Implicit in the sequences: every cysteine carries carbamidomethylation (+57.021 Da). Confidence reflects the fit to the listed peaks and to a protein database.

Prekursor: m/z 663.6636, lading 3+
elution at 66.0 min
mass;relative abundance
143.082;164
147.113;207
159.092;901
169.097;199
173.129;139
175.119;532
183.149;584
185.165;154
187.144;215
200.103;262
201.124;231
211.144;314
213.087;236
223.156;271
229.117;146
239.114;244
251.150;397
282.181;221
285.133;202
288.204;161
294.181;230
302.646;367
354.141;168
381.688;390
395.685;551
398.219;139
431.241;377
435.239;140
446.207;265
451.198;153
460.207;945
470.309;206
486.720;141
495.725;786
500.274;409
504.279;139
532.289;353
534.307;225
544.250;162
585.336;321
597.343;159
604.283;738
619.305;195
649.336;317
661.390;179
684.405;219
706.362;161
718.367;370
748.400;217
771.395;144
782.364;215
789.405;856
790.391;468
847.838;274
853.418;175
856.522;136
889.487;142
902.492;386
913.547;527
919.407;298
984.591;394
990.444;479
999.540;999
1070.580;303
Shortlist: {"HLTHDWEAPLAWTHFK": "confident, 99%"}
Monoisotopic mass: 1987.9693 Da | Matched intensity: 63% | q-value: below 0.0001 | Observed mass: 1987.969 Da | Order not fixed by the main ion series: H1-L2, T3-D5
Peak labels: 147.113 -> y1; 159.092 -> imm W; 169.097 -> internal AP; 183.149 -> internal PL-CO; 211.144 -> internal PL; 223.156 -> a2; 239.114 -> internal TH; 251.150 -> b2; 282.181 -> internal APL; 285.133 -> internal HF; 294.181 -> y2; 302.646 -> b5^2; 354.141 -> internal THD; 395.685 -> b6^2; 431.241 -> y3; 451.198 -> b7-H2O^2; 460.207 -> b7^2; 486.720 -> b8-H2O^2; 495.725 -> b8^2; 500.274 -> y8^2; 532.289 -> y4; 544.250 -> b9^2; 604.283 -> b5; 706.362 -> internal PLAWTH; 718.367 -> y5; 771.395 -> y6-H2O; 789.405 -> y6; 902.492 -> y7; 919.407 -> b7; 990.444 -> b8; 999.540 -> y8; 1070.580 -> y9

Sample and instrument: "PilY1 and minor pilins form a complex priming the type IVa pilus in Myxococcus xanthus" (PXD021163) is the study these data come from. The sample originates from Myxococcus xanthus DK 1622. Digestion: trypsin. MS used: Q Exactive.